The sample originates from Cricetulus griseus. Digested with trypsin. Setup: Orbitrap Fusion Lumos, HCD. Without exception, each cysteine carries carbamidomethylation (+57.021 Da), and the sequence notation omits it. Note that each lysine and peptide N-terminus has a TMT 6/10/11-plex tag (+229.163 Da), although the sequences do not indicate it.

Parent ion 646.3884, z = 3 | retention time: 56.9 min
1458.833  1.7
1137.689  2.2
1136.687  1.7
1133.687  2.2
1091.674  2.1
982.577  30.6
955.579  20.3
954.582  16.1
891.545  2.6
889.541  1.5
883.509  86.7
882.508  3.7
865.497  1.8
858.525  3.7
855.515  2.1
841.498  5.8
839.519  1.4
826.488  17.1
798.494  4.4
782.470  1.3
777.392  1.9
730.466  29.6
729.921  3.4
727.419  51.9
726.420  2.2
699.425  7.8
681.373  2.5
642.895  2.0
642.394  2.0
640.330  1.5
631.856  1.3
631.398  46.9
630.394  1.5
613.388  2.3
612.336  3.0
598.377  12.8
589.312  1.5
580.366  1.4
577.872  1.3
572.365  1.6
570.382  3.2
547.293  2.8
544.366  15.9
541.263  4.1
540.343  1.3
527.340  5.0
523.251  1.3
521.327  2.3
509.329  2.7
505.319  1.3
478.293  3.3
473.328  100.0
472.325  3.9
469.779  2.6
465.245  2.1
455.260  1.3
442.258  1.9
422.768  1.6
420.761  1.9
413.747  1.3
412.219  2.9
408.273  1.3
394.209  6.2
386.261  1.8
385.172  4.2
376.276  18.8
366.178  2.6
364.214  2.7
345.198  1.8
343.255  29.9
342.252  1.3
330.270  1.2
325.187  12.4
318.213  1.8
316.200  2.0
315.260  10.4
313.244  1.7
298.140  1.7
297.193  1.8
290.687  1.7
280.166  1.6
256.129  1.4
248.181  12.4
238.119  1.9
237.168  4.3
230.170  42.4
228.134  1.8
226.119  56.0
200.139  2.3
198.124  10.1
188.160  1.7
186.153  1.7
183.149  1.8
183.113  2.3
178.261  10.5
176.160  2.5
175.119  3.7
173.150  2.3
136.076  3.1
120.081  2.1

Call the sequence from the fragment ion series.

Converting the precursor at m/z 646.3884 (3+) to neutral mass gives 1936.143 Da.

y ladder, starting at 19.018 for water plus a proton, read from the C-terminus:
y1 376.276: +357.258 = K(+229.16)
y2 473.328: +97.052 = P
y3 544.366: +71.038 = A
y4 631.398: +87.032 = S
y5 730.466: +99.068 = V
y6 858.525: +128.059 = Q
y7 955.579: +97.054 = P
Beyond the last y ion, up to the whole peptide (MH+): 981.57 = a gap, left open

From the N-terminus, the b series, with one proton (1.007) as its origin:
b1 343.255: +342.248 = L/I with the terminal +229.16
b3 527.340: +184.085 = possibly P + S (order not shown)
b4 598.377: +71.037 = A
b5 727.419: +129.042 = E
b6 826.488: +99.069 = V
b7 883.509: +57.021 = G
b8 982.577: +99.068 = V

What the steps support is L(184.085 Da)AEVGVPQVSAPK; they leave the rest open. L = Leu or Ile.

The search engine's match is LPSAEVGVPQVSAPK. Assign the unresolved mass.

184.085 Da is PS, whose residues add up to 184.085.
Whole peptide: calculated 1936.140 Da, measured 1936.143.

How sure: 0.99
Peak assignments: 198.124 internal PQ-CO, 200.139 internal QV-CO, 226.119 internal PQ, 228.134 internal QV, 230.170 intact tag, 237.168 y(2)(2+), 238.119 internal PSA-H2O, 256.129 internal PSA, 315.260 a(1), 316.200 y(4)(2+), 325.187 internal VPQ, 343.255 b(1), 376.276 y(1), 385.172 internal PSAE, 412.219 internal PQVS, 420.761 y(6)-H2O(2+), 469.779 y(7)-NH3(2+), 473.328 y(2), 478.293 y(7)(2+), 509.329 b(3)-H2O, 527.340 b(3), 541.263 internal PSAEVG, 544.366 y(3), 570.382 a(4), 580.366 b(4)-H2O, 598.377 b(4), 613.388 y(4)-H2O, 631.398 y(4), 699.425 a(5), 727.419 b(5), 730.466 y(5), 798.494 a(6), 826.488 b(6), 841.498 y(6)-NH3, 855.515 a(7), 858.525 y(6), 865.497 b(7)-H2O, 883.509 b(7), 954.582 a(8), 955.579 y(7), 982.577 b(8)